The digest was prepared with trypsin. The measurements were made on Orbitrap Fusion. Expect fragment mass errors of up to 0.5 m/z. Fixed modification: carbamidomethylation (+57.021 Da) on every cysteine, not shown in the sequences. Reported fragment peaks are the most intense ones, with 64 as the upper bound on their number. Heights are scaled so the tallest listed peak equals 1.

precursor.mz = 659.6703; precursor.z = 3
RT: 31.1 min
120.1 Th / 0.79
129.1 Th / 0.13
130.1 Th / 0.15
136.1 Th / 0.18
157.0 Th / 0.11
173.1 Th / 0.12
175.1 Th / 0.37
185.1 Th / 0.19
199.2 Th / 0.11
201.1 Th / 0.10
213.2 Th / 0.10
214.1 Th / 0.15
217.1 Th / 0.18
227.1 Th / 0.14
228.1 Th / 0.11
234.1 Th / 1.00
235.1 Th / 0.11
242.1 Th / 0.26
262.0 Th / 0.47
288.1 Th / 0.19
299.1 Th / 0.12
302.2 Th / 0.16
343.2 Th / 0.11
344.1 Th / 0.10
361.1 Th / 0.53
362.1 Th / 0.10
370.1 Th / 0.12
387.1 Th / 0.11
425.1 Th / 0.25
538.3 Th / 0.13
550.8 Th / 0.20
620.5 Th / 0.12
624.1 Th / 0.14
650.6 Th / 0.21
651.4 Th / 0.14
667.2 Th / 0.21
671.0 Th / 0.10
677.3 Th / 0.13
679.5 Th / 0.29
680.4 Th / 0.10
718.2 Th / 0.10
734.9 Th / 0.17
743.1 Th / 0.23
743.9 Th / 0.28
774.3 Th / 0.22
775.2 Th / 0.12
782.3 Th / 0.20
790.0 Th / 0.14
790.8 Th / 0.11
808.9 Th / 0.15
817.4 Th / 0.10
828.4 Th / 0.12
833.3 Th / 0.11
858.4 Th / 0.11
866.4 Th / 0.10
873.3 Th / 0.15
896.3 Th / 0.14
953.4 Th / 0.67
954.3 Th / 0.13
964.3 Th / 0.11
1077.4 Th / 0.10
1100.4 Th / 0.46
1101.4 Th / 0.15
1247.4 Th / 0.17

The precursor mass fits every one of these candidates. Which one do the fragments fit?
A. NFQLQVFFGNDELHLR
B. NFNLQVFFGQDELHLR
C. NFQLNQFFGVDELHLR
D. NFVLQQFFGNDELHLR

D fits best.

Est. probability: 99%
Peak labels: 120.1 (immonium F) | 157.0 (y(1)-H2O) | 175.1 (y(1)) | 213.2 (y(3)++) | 234.1 (a(2)) | 262.0 (b(2)) | 288.1 (y(2)) | 343.2 (b(3)-H2O) | 361.1 (b(3)) | 362.1 (b(3) isotope) | 425.1 (y(3)) | 538.3 (y(4)) | 550.8 (y(9)++) | 624.1 (y(10)++) | 667.2 (y(5)) | 782.3 (y(6)) | 808.9 (y(13)++) | 858.4 (y(14)++) | 896.3 (y(7)) | 953.4 (y(8)) | 954.3 (y(8) isotope) | 1100.4 (y(9)) | 1101.4 (y(9) isotope) | 1247.4 (y(10))